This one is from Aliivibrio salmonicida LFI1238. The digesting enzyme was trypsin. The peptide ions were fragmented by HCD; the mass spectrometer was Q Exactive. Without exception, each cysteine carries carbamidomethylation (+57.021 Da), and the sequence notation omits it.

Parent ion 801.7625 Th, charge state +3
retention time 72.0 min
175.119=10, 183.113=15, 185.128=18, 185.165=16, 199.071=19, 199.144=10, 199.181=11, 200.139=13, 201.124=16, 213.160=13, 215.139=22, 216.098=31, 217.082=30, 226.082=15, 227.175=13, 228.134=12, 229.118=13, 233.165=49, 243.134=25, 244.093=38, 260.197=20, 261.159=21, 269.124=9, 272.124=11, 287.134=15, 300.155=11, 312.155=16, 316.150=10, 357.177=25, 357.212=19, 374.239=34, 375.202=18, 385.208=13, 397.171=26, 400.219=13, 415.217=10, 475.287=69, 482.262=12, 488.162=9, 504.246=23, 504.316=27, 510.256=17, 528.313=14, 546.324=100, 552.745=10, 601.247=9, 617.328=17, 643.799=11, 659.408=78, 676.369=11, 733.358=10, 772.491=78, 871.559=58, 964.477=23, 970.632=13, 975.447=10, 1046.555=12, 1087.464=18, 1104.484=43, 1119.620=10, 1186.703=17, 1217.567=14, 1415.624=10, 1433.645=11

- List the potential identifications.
  * FINELDENELSEVVLLATNLK | very high, 99%

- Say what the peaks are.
  546.324 (y5); 772.491 (y7); 659.408 (y6); 475.287 (y4); 871.559 (y8); 233.165 (a2); 1104.484 (b9); 244.093 (NE internal); 374.239 (y3); 216.098 (TN internal); 217.082 (SE internal); 243.134 (EL internal); 357.177 (INE internal); 504.246 (b4); 215.139 (EL-CO internal); 261.159 (b2); 260.197 (y2); 199.071 (SE-H2O internal); 357.212 (y3-NH3); 1087.464 (b9-NH3); 185.128 (LA internal); 375.202 (b3); 1186.703 (y11); 617.328 (b5); 185.165 (VL-CO internal); 201.124 (LS internal); 226.082 (NE-H2O internal); 287.134 (ATN internal); 183.113 (LS-H2O internal); 1217.567 (b10); 528.313 (y5-H2O); 200.139 (IN-CO internal); 970.632 (y9); 400.219 (LATN internal); 229.118 (LD internal); 213.160 (VL internal); 227.175 (LL internal); 228.134 (IN internal); 1433.645 (b12); 199.181 (LL-CO internal); 415.217 (SEVV internal); 1415.624 (b12-H2O); 199.144 (VV internal); 975.447 (b8); 316.150 (SEV internal); 488.162 (DENE internal); 269.124 (ATN-H2O internal)

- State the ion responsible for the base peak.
  The peak at m/z 546.324 is assigned to y5, which represents the last 5 residues (ATNLK), charge 1+.

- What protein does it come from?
  Plasmid partition protein B (VSAL_p840_41, B6ET12), residues 231 to 251.

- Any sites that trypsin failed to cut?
  None were missed.